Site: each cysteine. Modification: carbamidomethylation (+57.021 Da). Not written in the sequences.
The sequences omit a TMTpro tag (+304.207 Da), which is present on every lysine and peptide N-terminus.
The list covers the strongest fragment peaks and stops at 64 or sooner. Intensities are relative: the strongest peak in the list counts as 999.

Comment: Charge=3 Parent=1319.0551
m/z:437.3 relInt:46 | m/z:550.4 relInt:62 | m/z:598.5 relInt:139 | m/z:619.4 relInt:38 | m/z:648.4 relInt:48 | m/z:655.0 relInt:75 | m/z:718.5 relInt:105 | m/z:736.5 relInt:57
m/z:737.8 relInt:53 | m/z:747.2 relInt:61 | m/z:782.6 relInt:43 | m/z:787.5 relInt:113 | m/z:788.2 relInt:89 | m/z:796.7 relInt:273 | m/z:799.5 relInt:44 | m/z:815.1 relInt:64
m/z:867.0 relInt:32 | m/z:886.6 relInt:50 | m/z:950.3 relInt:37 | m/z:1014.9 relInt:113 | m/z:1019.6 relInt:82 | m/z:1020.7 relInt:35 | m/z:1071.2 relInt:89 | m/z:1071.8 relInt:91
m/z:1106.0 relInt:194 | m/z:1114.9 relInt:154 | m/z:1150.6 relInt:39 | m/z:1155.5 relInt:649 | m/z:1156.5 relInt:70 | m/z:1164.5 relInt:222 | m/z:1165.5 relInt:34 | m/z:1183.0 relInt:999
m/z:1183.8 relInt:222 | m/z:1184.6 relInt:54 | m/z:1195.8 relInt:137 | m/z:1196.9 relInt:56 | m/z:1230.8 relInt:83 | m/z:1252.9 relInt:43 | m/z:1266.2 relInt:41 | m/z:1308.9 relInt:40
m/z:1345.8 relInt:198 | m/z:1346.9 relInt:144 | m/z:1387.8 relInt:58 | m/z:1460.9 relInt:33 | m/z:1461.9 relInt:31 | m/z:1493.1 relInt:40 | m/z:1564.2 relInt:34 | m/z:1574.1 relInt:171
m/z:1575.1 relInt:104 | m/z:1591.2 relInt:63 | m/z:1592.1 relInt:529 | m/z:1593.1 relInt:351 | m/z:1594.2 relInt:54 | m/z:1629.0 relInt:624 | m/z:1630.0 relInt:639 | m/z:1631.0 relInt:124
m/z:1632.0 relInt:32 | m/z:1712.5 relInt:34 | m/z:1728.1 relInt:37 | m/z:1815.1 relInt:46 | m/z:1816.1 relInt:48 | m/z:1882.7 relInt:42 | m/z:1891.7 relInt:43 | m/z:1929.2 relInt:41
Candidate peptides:
- LDDKDLPSVPPLELSVPADYPAQSPLWIDR (very strong, 99%)
Formula: C169[13C]14H286N38[15N]4O54 | Precursor error: +4.0 ppm | Intensity explained: 76% | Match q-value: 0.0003 | Species: Homo sapiens | Observed mass: 3954.143 Da
Annotated peaks:
* 1183.0 = y21 2+
* 1155.5 = b16-H2O 2+
* 1630.0 = y14 M+1
* 1629.0 = y14
* 1592.1 = b9
* 1593.1 = b9 M+1
* 796.7 = b9 2+
* 1164.5 = b16 2+
* 1345.8 = y11
* 1106.0 = b15-H2O 2+
* 1574.1 = b9-H2O
* 1114.9 = b15 2+
* 1346.9 = y11 M+1
* 598.5 = b5 2+
* 1195.8 = b5
* 1014.9 = b13 2+ or y8
* 1071.2 = b14 2+
* 655.0 = b6 2+
* 815.1 = y14 2+
* 747.2 = b8 2+
* 1196.9 = b5 M+1
* 886.6 = y7
* 648.4 = b3
* 1816.1 = y16 M+1
* 1815.1 = y16
* 799.5 = y6
* 782.6 = y6-NH3
* 1308.9 = b6
* 1493.1 = b8
* 950.3 = b12 2+
* 1728.1 = y15
* 1564.2 = a9
* 1460.9 = y12
* 1461.9 = y12 M+1

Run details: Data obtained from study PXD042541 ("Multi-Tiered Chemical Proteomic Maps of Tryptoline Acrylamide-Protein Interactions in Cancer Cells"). Species: Homo sapiens. The study maps protein targets of stereochemically defined, alkyne-tagged tryptoline acrylamide electrophiles (stereoprobes) in human cancer cells. It combines protein-directed and cysteine-directed activity-based protein profiling of compound-treated cells. Each run appears to combine several compound treatments in one multiplexed sample. Sample conditions: strain: Ramos; material: cells. Protein digestion was performed with trypsin. Precursors were fragmented using CID. The fragment scans are low resolution (about ±0.5 m/z).